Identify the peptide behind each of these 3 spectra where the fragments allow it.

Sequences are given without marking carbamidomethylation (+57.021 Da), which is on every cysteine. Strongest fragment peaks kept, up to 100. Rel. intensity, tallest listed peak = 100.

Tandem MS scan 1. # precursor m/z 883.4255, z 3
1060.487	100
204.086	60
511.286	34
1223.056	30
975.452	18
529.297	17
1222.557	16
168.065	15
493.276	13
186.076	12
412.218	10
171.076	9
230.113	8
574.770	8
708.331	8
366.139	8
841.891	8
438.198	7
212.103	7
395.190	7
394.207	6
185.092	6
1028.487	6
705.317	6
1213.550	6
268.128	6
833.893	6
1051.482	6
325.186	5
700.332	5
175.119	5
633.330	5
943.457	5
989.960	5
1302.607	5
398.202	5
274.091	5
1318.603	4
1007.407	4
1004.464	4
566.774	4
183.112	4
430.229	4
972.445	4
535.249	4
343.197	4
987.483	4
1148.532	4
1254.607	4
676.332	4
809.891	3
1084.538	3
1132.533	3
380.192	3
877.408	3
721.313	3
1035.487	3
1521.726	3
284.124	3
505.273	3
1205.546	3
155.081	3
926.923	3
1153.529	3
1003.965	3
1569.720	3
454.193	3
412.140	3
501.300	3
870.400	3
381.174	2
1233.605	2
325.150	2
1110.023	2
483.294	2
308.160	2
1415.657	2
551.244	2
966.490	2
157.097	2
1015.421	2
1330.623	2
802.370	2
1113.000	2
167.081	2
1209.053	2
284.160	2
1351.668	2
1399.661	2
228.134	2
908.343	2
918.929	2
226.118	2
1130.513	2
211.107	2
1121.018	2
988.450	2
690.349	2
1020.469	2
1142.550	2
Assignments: 175.119 y1 | 505.273 y5 | 633.330 y7 | 1051.482 y11 | 1148.532 y12 | 574.770 y12 2+ | 1205.546 y13 | 1318.603 y14 | 1415.657 y15 | 708.331 y15 2+ | 841.891 y18 2+ | 870.400 y19 2+ | 926.923 y20 2+ | 975.452 y21 2+ | 1003.965 y22 2+ | 1060.487 y23 2+ | 1110.023 y24 2+ | 1153.529 y25 2+ | 230.113 b2 | 343.197 b3 | 430.229 b4 | 529.297 b5 | 966.490 b10 | 1233.605 b13 | 308.160 y7-H2O 2+ | 987.483 y11-CH4SO | 1084.538 y12-CH4SO | 1130.513 y12-H2O | 1254.607 y14-CH4SO | 676.332 y15-CH4SO 2+ | 1521.726 y17-CH4SO | 809.891 y18-CH4SO 2+ | 943.457 y21-CH4SO 2+ | 1028.487 y23-CH4SO 2+ | 212.103 b2-H2O | 325.186 b3-H2O | 412.218 b4-H2O | 511.286 b5-H2O | 501.300 a5 | 155.081 GP internal | 157.097 GV internal | 171.076 P[Oxidation]G internal | 183.112 PP[Oxidation]-CO internal | 211.107 PP[Oxidation] internal | 268.128 P[Oxidation]GP internal | 325.150 GPP[Oxidation]G internal | 381.174 P[Oxidation]GPP[Oxidation] internal | 438.198 P[Oxidation]GPP[Oxidation]G internal | 535.249 P[Oxidation]GPP[Oxidation]GP internal | 1004.464 y22 2+ isotope
Sequence: QTISVP[Oxidation]GPP[Oxidation]GPP[Oxidation]GPP[Oxidation]GPP[Oxidation]GTM[Oxidation]GASSGVR - 55%; or QTISVP[Oxidation]GPP[Oxidation]GP[Oxidation]PGPP[Oxidation]GPP[Oxidation]GTM[Oxidation]GASSGVR - 10%
The doubt is over which residue is modified.
Neutral mass: 2647.255 Da

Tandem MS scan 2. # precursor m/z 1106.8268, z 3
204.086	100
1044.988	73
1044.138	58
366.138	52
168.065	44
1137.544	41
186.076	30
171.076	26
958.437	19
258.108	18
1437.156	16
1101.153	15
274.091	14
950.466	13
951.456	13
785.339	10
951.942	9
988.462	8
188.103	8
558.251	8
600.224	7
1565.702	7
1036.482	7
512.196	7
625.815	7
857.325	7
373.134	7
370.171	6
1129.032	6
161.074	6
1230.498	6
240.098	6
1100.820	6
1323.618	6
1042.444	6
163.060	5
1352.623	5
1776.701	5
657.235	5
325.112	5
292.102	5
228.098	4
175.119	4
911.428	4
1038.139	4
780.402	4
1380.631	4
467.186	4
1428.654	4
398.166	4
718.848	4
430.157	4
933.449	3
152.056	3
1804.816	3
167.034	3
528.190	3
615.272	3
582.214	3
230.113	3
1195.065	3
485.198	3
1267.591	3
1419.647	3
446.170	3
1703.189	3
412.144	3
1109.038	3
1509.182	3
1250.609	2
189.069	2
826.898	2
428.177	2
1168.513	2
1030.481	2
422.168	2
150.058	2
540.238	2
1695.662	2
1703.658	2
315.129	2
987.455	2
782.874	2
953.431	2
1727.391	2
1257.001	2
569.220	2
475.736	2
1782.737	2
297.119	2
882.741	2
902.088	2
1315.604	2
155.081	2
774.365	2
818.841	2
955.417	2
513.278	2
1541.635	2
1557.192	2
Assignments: 175.119 y1 | 513.278 y5 | 780.402 y8 | 950.466 y10 | 475.736 y10 2+ | 1250.609 y13 | 625.815 y13 2+ | 718.848 y15 2+ | 782.874 y16 2+ | 911.428 y19 2+ | 988.462 y21 2+ | 1044.988 y22 2+ | 1109.038 y23 2+ | 1137.544 y24 2+ | 1195.065 y25 2+ | 1323.618 y28 2+ | 1380.631 y30 2+ | 1437.156 y31 2+ | 1509.182 y33 2+ | 1565.702 y34 2+ | 1044.138 y34 3+ | 189.069 b2 | 446.170 b5 | 1230.498 b14 | 933.449 y10-NH3 | 1419.647 y15-NH3 | 774.365 y16-NH3 2+ | 1804.816 y19-NH3 | 1036.482 y22-NH3 2+ | 1129.032 y24-NH3 2+ | 1428.654 y31-NH3 2+ | 1557.192 y34-NH3 2+ | 161.074 a2 | 1100.820 precursor-H2O 3+ | 1101.153 precursor-NH3 3+ | 228.098 P[Oxidation]GG internal | 240.098 P[Oxidation]GS-H2O internal | 258.108 P[Oxidation]GS internal | 297.119 QGE-H2O internal | 315.129 QGE internal | 373.134 P[Oxidation]GSD internal | 398.166 P[Oxidation]GGP[Oxidation]G internal | 428.177 P[Oxidation]GSP[Oxidation]G internal | 430.157 P[Oxidation]GSDG internal | 485.198 P[Oxidation]GSP[Oxidation]GG internal | 540.238 PP[Oxidation]GSQG internal | 558.251 P[Oxidation]GSDGK internal
Sequence: GMP[Oxidation]GSP[Oxidation]GGP[Oxidation]GSDGKP[Oxidation]GPP[Oxidation]GSQGESGRP[Oxidation]GP[Oxidation]PGPSGPR - 40%
Neutral mass: 3317.459 Da

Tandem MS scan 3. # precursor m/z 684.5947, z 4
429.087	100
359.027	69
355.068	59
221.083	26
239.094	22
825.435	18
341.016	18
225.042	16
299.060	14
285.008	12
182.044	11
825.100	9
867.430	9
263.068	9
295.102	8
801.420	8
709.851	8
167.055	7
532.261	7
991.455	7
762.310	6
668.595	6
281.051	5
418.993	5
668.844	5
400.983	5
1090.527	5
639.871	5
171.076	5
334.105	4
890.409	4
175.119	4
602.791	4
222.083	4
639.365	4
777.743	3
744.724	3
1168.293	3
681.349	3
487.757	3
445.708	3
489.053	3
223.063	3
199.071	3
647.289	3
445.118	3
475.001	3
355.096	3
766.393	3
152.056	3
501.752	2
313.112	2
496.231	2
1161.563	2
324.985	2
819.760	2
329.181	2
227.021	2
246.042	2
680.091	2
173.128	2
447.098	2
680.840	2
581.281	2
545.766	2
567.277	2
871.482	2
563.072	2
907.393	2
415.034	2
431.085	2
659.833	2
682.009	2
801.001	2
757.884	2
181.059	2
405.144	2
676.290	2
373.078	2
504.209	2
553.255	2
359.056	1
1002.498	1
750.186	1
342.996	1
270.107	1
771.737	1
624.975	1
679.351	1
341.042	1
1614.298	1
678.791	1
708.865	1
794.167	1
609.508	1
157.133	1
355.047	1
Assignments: 175.119 y1 | 532.261 y4 | 647.289 y5 | 762.310 y6 | 890.409 y7 | 445.708 y7 2+ | 991.455 y8 | 496.231 y8 2+ | 1090.527 y9 | 545.766 y9 2+ | 1161.563 y10 | 581.281 y10 2+ | 681.349 y12 2+ | 709.851 y13 2+ | 766.393 y14 2+ | 867.430 y16 2+ | 744.724 y20 3+ | 777.743 y21 3+ | 801.420 y22 3+ | 825.100 y23 3+ | 263.068 b2 | 334.105 b3 | 405.144 b4 | 504.209 b5 | 1002.498 b9 | 501.752 b9 2+ | 567.277 b10 2+ | 602.791 b11 2+ | 757.884 y14-NH3 2+ | 199.071 b2-CH4SO | 270.107 b3-CH4SO | 668.595 precursor-CH4SO 4+ | 680.091 precursor-H2O 4+ | 668.844 precursor-CH4SO 4+ isotope | 825.435 y23 3+ isotope
Sequence: DM[Oxidation]AAVQRTLMALGSLAVTKN[Deamidated]DGHYR - 99%
Theoretical neutral mass: 2734.3531 Da
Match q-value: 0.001
Neutral mass: 2734.350 Da

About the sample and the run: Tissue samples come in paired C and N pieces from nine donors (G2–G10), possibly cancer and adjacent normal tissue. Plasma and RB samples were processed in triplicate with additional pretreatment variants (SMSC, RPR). Proteins digested either in solution (ISD) or by protein aggregation capture (PAC); optional plasma pretreatments coded SMSC and RPR; LC-MS/MS proteomics. Peptides were produced with trypsin as the protease. The method of fragmentation was HCD.